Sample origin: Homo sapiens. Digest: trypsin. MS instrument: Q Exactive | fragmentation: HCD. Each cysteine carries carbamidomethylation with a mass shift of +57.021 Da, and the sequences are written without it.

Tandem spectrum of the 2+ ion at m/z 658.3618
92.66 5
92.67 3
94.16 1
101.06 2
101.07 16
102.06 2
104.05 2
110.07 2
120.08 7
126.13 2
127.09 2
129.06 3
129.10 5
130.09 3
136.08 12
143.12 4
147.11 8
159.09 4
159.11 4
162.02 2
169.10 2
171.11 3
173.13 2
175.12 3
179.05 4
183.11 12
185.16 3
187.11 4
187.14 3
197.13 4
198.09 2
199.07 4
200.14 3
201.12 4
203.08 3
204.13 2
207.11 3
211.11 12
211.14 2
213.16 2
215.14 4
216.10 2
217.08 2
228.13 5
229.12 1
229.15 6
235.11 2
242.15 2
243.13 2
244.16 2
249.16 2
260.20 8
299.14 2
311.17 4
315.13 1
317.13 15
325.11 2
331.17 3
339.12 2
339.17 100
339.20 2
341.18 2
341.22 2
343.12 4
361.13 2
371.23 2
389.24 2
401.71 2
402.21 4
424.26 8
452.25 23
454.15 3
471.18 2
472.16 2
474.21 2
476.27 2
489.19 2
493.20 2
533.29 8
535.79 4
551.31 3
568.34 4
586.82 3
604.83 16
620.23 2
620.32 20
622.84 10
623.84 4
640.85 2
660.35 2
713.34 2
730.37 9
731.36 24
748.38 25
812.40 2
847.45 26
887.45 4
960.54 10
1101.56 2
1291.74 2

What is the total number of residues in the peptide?
A total of 12 residues.

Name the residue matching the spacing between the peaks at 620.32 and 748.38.
The step is 128.06; glutamine (Q) has residue mass 128.06 and matches it.

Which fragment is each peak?
147.11 y1 +K
260.20 y2 +L
389.24 y3 +E
476.27 y4 +S
533.29 y5 +G
620.32 y6 +S
748.38 y7 +Q
847.45 y8 +V
960.54 y9 +L
228.13 b2 +QV
129.10 y1-H2O
130.09 y1-NH3
371.23 y3-H2O
730.37 y7-H2O
731.36 y7-NH3
535.79 y10-H2O^2
211.11 b2-NH3
339.17 b3-NH3
452.25 b4-NH3
551.31 b5-NH3
101.07 a1
200.14 a2
185.16 int(LV-CO)
198.09 int(QS-H2O)
199.07 int(SE-H2O)
213.16 int(LV)
215.14 int(EL-CO)
216.10 int(QS)
217.08 int(SE)
242.15 int(QL)
243.13 int(EL)
341.22 int(VQL)
361.13 int(SGSE)
102.06 imm. E

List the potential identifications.
QVQLVQSGSELK
Assignment confidence: very high